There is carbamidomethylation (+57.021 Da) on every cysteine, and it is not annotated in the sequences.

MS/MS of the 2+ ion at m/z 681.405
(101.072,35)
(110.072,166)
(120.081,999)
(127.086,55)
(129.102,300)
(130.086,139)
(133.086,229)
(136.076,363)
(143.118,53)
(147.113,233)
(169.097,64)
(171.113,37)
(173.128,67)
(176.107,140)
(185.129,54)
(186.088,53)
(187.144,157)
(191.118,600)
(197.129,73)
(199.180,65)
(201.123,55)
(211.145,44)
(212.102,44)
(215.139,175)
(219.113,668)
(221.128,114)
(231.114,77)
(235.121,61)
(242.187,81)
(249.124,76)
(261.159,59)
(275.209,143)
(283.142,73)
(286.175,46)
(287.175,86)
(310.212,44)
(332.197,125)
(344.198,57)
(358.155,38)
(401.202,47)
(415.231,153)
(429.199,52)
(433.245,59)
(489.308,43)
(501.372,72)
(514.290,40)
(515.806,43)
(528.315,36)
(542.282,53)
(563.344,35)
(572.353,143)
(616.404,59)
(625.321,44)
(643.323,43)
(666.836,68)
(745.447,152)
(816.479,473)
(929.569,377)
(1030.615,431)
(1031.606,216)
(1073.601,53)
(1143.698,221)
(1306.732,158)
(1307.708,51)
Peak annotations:
* 147.11 = y1+ +K
* 275.21 = y2+ +K
* 501.37 = y4+ +IL
* 616.40 = y5+ +D
* 745.45 = y6+ +E
* 816.48 = y7+ +A
* 929.57 = y8+ +L
* 1030.62 = y9+ +T
* 515.81 = y9++
* 1143.70 = y10+ +L
* 572.35 = y10++
* 219.11 = b2+ +AF
* 332.20 = b3+ +L
* 433.25 = b4+ +T
* 129.10 = y1-H2O+
* 130.09 = y1-NH3+
* 563.34 = y10-H2O++
* 415.23 = b4-H2O+
* 528.32 = b5-H2O+
* 191.12 = a2+
* 185.13 = internal LA
* 187.14 = internal LT-CO
* 197.13 = internal LT-H2O
* 215.14 = internal LT
* 242.19 = internal LK
* 261.16 = internal FL
* 286.18 = internal TLA
* 429.20 = internal LAED
* 120.08 = imm(F)
Interpretation: AFLTLAEDILKK, confident, 99%
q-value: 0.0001; Protein: small monomeric GTPase (rab10, Q6DGV5); Precursor neutral mass: 1360.795 Da; Stretches of unproven order: A1-F2

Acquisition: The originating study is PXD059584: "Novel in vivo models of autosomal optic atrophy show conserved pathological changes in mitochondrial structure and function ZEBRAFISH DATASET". The sample was sourced from Danio rerio. Recorded for this sample: material: larval heads. Peptides were produced with trypsin as the protease. Acquisition was done on Q Exactive. Peaks come from MaxQuant's processed lists, in which most multiply charged fragments are given as 1+.